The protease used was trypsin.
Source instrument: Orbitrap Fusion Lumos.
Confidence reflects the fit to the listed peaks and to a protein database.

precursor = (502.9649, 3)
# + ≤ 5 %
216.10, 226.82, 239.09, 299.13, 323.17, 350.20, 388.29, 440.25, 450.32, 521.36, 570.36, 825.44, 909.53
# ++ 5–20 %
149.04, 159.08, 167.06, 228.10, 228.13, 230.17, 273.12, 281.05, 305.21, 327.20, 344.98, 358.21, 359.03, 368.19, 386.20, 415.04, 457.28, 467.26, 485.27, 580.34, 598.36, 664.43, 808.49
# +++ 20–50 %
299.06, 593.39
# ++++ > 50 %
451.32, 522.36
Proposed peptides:
1. SAGGIVLTGSAAAK[TMTpro] [secure, 99%]
Elemental formula: C59[13C]7H116N16[15N]2O21
Calculated mass: 1505.8738 Da
Precursor error: -0.6 ppm
Cleavages seen: 11 of 13
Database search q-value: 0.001
Precursor neutral mass: 1505.873 Da
Annotation: 159.08 b2, 216.10 b3, 228.13 int. GGI, 273.12 b4, 305.21 intact tag, 327.20 int. GGIV, 358.21 a5, 368.19 b5-H2O, 386.20 b5, 451.32 y1, 457.28 a6, 467.26 b6-H2O, 485.27 b6, 522.36 y2, 570.36 a7, 580.34 b7-H2O, 593.39 y3, 598.36 b7, 664.43 y4, 808.49 y6, 825.44 b10-H2O, 909.53 y7